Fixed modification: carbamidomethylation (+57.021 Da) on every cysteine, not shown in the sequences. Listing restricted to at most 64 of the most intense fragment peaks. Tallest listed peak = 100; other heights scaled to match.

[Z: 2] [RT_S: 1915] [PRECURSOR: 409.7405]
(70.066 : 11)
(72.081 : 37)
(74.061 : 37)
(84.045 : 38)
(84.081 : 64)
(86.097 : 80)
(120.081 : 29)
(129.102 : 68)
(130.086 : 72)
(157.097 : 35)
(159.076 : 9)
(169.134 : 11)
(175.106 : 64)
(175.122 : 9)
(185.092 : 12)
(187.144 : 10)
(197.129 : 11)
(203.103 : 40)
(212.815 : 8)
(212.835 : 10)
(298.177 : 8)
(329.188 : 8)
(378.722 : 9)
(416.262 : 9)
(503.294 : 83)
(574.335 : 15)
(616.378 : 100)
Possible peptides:
1. TTLSQLR - secure
Formula: C34H63N11O12
Theoretical neutral mass: 817.4658 Da
Error: +0.8 ppm
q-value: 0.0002
Precursor neutral mass: 817.466 Da
Order not shown by the fragments: Q5-L6
Ion assignments: y1+ +R (175.122); y3+ +QL (416.262); y4+ +S (503.294); y5+ +L (616.378); b2+ +TT (203.103); b2-H2O+ (185.092); b3-H2O+ (298.177); a1+ (74.061); a2+ (175.106); immonium Q-NH3 (84.045); immonium L/I (86.097)

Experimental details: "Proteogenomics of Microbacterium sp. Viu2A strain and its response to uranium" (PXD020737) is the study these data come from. The sample is from Microbacterium sp. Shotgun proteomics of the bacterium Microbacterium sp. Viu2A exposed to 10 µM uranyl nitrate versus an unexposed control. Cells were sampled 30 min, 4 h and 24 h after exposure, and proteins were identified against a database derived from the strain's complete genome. Recorded for this sample: strain: Viu2A. Protease used: trypsin. The spectra were recorded on Q Exactive HF.